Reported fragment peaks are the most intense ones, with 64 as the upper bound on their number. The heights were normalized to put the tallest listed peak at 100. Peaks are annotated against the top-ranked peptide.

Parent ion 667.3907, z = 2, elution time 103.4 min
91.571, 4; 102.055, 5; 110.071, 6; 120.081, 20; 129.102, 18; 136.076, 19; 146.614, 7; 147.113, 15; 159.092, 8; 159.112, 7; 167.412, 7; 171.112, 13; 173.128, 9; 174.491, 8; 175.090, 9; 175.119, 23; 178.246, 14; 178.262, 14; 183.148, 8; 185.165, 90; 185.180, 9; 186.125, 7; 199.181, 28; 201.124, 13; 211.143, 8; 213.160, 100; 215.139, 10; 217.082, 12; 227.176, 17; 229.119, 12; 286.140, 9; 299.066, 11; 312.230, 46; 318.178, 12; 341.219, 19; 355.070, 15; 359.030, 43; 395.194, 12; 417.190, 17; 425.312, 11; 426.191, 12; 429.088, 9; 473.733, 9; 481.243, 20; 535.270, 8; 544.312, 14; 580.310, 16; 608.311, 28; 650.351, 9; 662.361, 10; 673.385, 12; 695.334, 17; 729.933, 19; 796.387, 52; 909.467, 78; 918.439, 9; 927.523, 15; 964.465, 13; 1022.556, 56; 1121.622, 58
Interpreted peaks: 147.113 (y1 +K), 318.178 (y3 +GN), 481.243 (y4 +Y), 580.310 (y5 +V), 695.334 (y6 +D), 796.387 (y7 +T), 909.467 (y8 +L), 1022.556 (y9 +I), 1121.622 (y10 +V), 213.160 (b2 +VI), 312.230 (b3 +V), 425.312 (b4 +I), 129.102 (y1-H2O), 185.165 (a2), 199.181 (internal-IL-CO), 215.139 (internal-LT), 217.082 (internal-TD), 227.176 (internal-IL), 136.076 (Y immonium)
Proposed peptide: VIVILTDVYGNK
Estimated probability: 99%
Modified residues: none
Calculated monoisotopic mass: 1332.7653 Da
Mass error: +1.2 ppm
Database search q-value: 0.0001
Measured neutral mass: 1332.767 Da
Residues whose order the peaks leave open: V1-I2, G10-N11

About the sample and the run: Sample details: organism: Saccharomyces cerevisiae. Enzymatic digestion was performed using trypsin. Fragmentation = HCD.